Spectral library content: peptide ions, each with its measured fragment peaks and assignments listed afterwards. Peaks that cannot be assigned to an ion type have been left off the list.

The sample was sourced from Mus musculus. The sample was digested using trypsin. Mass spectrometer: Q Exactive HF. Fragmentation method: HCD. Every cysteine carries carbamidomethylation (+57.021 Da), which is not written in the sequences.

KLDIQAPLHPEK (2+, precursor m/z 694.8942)
129.1018/100 y1-H2O
147.1120/21 y1
242.1837/12 b2
258.1446/12 y2-H2O
357.2111/8 b3
373.2065/48 y3
720.3979/15 y6
791.4359/11 y7
902.4731/8 y8-NH3
1016.5783/22 b9
1147.6062/16 y10
Estimated confidence: near certain

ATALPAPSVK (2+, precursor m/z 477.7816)
129.1020/75 y1-H2O
130.0861/22 y1-NH3
145.0963/22 a2
147.1121/36 y1
155.0809/71 b2-H2O
167.0812/8 internal-PS-H2O
169.0966/14 internal-PA
173.0918/20 b2
185.0917/9 internal-PS
226.1178/100 b3-H2O
244.1306/21 b3
266.1472/14 internal-PAP
284.1592/9 internal-PSV
299.6804/9 y6++
412.2549/12 y4-H2O
430.2637/70 y4
452.2486/9 internal-PAPSV
501.2995/8 y5
598.3535/92 y6
782.4769/12 y8
Estimated confidence: near certain

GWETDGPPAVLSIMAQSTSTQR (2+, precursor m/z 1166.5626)
159.0905/26 imm(W)
175.1176/29 y1
244.1078/63 b2
266.1481/8 internal-PPA
365.2158/22 internal-PPAV
373.1450/10 b3
404.2210/8 y3
478.2986/13 internal-PPAVL
491.2550/23 y4
592.3036/9 y5
679.3302/39 y6
807.3900/30 y7
843.9409/55 y16++
878.4222/36 y8
1009.4647/80 y9
1122.5531/28 y10
1209.5837/80 y11
1322.6694/100 y12
1421.7269/53 y13
1589.8224/50 y15
1686.8499/30 y16
1743.8918/41 y17
1858.9070/10 y18
Estimated confidence: near certain